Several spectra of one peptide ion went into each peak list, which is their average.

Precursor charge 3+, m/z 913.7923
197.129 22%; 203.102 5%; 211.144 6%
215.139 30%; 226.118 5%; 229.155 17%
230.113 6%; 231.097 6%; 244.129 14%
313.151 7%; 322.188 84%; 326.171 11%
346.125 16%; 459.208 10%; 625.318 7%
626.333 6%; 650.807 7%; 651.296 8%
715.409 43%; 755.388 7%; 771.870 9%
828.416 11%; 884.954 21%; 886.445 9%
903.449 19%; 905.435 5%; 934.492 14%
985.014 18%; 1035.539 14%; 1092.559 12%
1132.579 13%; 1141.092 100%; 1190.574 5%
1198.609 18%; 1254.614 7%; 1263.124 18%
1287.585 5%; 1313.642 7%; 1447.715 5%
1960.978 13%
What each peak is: y2 = 322.188, y6 = 903.449, y11++ = 650.807, y13++ = 771.870, y14++ = 828.416, y15++ = 884.954, y16++ = 934.492, y17++ = 985.014, y18++ = 1035.539, y19++ = 1092.559, y20++ = 1141.092, y21++ = 1198.609, y22++ = 1263.124, y23++ = 1313.642, b2 = 215.139, b4 = 459.208, y20-NH3++ = 1132.579, y22-NH3++ = 1254.614, b2-H2O = 197.129, b3-H2O = 326.171, internal TT = 203.102, internal TE = 231.097, internal PNT = 313.151, internal TED = 346.125
Sequence: LTEDPNTTVLLLEAGGPDYRFDFR (0.99)

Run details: Source organism: Escherichia coli. The peptide ions were fragmented by HCD.